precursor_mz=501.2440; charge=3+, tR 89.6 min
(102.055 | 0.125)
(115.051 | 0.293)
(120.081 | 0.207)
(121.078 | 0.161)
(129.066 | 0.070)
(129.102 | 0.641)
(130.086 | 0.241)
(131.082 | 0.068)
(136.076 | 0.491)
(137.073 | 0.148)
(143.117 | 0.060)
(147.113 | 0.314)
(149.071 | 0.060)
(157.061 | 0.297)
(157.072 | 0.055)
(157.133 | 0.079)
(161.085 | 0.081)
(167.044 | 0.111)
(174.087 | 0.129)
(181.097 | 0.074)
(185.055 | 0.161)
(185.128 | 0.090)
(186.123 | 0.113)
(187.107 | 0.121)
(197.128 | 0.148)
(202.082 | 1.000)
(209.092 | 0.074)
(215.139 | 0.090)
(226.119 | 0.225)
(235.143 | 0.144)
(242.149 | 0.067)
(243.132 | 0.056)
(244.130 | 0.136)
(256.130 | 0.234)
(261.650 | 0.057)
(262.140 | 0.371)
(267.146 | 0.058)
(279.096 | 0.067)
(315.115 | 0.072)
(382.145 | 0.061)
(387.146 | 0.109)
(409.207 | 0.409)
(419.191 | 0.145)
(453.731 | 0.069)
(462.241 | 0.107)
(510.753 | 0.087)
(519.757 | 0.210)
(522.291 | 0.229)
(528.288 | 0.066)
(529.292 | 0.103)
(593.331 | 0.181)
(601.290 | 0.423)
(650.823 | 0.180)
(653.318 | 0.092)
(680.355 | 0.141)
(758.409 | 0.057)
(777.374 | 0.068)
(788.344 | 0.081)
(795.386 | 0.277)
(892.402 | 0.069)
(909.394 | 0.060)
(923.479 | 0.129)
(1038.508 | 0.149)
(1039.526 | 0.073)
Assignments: 147.113 [y1 +K] | 262.140 [y2 +D] | 409.207 [y3 +F] | 522.291 [y4 +L] | 261.650 [y4^2] | 593.331 [y5 +A] | 680.355 [y6 +S] | 795.386 [y7 +D] | 923.479 [y8 +K] | 462.241 [y8^2] | 1038.508 [y9 +D] | 519.757 [y9^2] | 601.290 [y10^2 +Y] | 650.823 [y11^2 +V] | 202.082 [b2 +SN] | 909.394 [b8] | 129.102 [y1-H2O] | 130.086 [y1-NH3] | 244.130 [y2-H2O] | 777.374 [y7-H2O] | 453.731 [y8-NH3^2] | 510.753 [y9-H2O^2] | 185.055 [b2-NH3] | 174.087 [a2] | 157.133 [internal-AL-CO] | 185.128 [internal-AL] | 279.096 [internal-YD] | 120.081 [immonium F] | 136.076 [immonium Y]
Proposed peptide: SNVYDKDSALFDK (confident, 99%)
Modifications: none
Formula: C66H100N16O24
Calculated mass: 1500.7096 Da
Precursor error: +0.4 ppm
Bond coverage: 11 of 12
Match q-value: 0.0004
Measured neutral mass: 1500.710 Da
Order not fixed by the main ion series: S1-N2

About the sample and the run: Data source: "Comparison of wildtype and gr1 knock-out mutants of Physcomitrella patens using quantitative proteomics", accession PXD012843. Sample: Physcomitrium patens. Sample details: material: protonema; treatment: low light; mixed genotypes: wild type background (plastid roGFP2 sensor line) and gr1 knockout. Enzyme: trypsin. Data were collected with HCD fragmentation on Q Exactive.